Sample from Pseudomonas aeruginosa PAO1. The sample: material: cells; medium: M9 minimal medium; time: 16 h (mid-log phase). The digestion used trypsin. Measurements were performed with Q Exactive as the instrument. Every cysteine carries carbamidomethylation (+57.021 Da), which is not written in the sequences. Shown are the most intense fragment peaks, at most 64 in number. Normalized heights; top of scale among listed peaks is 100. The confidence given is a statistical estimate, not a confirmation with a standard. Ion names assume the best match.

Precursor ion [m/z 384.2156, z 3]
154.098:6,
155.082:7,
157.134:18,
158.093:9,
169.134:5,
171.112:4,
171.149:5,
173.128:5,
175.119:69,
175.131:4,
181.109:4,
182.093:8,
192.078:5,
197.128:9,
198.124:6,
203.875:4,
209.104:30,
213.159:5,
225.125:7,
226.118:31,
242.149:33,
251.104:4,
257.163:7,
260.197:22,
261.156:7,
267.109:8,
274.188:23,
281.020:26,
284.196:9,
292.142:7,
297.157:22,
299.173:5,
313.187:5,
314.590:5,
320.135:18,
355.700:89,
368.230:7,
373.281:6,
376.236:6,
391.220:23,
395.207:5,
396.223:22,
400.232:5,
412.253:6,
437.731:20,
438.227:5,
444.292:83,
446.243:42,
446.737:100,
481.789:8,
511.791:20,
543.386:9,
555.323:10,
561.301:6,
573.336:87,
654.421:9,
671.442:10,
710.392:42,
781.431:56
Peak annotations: y1-NH3 at 158.09, GL internal at 171.11, y1 at 175.12, AH-CO internal at 181.11, AH internal at 209.10, LV internal at 213.16, b3 at 242.15, y2-NH3 at 257.16, HE internal at 267.11, y2 at 274.19, ALQ internal at 313.19, y6(2+) at 355.70, y7(2+) at 391.22, y4 at 444.29, y8-H2O(2+) at 446.24, y8-NH3(2+) at 446.74, y9(2+) at 511.79, y5-H2O at 555.32, y5 at 573.34, y6 at 710.39, y7 at 781.43
Proposed peptide: GALQAHEGLVR
P(correct): 0.99
Competing matches: none
Modified residues: none
Matched intensity: 67%
From protein: Polymer-forming cytoskeletal protein (PA0664, Q9I5Q7)
Location: 48-58
Measured neutral mass: 1149.625 Da